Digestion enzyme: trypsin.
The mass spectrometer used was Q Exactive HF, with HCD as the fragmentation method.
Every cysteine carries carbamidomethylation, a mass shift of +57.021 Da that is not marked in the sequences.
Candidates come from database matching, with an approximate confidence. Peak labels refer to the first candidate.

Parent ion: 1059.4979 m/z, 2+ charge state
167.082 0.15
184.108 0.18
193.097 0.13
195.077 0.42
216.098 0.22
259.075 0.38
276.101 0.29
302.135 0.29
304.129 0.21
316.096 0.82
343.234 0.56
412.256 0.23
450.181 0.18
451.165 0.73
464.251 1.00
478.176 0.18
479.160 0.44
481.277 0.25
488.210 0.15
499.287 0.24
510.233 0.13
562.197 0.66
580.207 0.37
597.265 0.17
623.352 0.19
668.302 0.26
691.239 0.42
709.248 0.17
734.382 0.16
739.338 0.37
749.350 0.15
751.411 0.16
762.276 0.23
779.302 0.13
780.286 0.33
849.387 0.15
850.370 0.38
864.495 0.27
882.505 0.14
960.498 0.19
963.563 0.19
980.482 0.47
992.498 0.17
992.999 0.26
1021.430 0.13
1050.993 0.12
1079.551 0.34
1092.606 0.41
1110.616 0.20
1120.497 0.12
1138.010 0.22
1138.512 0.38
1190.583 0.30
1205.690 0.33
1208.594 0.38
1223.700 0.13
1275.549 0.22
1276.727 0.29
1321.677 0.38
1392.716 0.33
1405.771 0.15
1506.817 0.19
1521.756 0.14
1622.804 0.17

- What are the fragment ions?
  316.096 b3-NH3 | 343.234 y3 | 980.482 y9 | 479.160 b4-NH3 | 1208.594 y11 | 850.370 y8-NH3 | 1138.512 b10 | 259.075 b2-NH3 | 1321.677 y12 | 580.207 b5-NH3 | 739.338 y7 | 1079.551 y10 | 1392.716 y13 | 780.286 b7-NH3 | 1190.583 y11-H2O | 276.101 b2 | 302.135 internal-TEA | 668.302 y6 | 499.287 y5-H3PO4 | 412.256 y4-H3PO4 | 1110.616 y11-H3PO4 | 478.176 b4-H2O | 1622.804 y15 | 597.265 y5 | 709.248 b6-NH3 | 849.387 y8-H2O | 882.505 y9-H3PO4 | 1521.756 y14 | 1021.430 b9-H2O | 510.233 y4 | 779.302 b7-H2O | 1223.700 y12-H3PO4 | 1120.497 b10-H2O

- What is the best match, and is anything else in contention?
  QM(ox)GYTEAIEVIQAASS(ph)PVK (99%)